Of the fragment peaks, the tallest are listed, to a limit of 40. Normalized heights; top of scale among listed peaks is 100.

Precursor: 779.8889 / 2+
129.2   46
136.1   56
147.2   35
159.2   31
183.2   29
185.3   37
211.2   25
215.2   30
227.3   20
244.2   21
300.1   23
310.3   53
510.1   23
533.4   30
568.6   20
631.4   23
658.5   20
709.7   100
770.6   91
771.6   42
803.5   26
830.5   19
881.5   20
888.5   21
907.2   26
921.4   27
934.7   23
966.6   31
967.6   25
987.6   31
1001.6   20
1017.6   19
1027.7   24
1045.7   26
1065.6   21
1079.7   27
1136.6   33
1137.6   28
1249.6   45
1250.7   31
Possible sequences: no confident match
Neutral mass: 1557.763 Da

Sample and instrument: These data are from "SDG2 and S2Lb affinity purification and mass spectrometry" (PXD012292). Sample species: Arabidopsis thaliana. Sample conditions: material: seedlings; time: 10 days old. Proteolytic enzyme: trypsin. Spectra were acquired on Orbitrap Fusion. The fragment scans are low resolution (about ±0.5 m/z).